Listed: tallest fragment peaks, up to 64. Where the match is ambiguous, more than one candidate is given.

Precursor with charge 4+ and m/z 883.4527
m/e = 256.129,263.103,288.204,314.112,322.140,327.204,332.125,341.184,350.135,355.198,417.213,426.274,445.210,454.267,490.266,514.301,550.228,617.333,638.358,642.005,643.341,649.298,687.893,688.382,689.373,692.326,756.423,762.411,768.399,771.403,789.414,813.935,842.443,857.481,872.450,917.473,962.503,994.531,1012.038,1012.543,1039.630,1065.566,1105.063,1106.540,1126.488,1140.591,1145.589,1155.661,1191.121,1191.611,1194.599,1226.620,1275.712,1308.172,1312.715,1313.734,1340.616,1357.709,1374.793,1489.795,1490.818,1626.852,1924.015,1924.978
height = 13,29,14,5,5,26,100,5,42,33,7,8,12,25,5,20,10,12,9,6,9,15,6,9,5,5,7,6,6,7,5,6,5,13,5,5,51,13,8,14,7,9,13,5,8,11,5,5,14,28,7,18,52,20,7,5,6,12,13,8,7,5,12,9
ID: DFSIPTGVVYATAGEVPAEHDVPLAHTIEPELR
Confidence: firm, 99%
Precursor error: +2.5 ppm; Matched intensity: 76%; Backbone bonds with an ion: 21 of 32; Protein match: Ribosome assembly factor mrt4 (FUG_LOCUS103907, A0A2H3FLU9); Residues the ladder does not order: D1-F2, I4-V8, G14-E15, P17-E19, P23-L24, P30-E31, L32-R33
Fragment matches: [(256.13, "int(PTG)"), (263.10, "b2"), (288.20, "y2"), (322.14, "a3"), (332.13, "b3-18"), (350.14, "b3"), (355.20, "int(PTGV)"), (445.21, "b4-18"), (454.27, "int(PTGVV)"), (514.30, "y4"), (550.23, "int(PAEHD)"), (617.33, "int(PTGVVY)"), (638.36, "y11^2"), (642.01, "y17^3"), (643.34, "y5"), (649.30, "int(PAEHDV)"), (687.89, "y12^2"), (756.42, "y6"), (813.94, "y14^2"), (857.48, "y7"), (872.45, "y24^3"), (962.50, "y17^2"), (994.53, "y8"), (1012.04, "y18^2"), (1012.54, "y18^2 13C"), (1065.57, "y9"), (1105.06, "y20^2"), (1140.59, "y21^2"), (1191.12, "y22^2"), (1226.62, "y23^2"), (1275.71, "y11"), (1308.17, "y24^2"), (1357.71, "y25^2"), (1374.79, "y12"), (1489.80, "y13"), (1626.85, "y14"), (1924.02, "y17")]

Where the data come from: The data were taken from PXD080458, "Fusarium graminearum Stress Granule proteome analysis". Source species: Fusarium graminearum. Experimental condition: extract: stress granule-enriched fraction. enzyme=trypsin. Spectra were acquired on Q Exactive.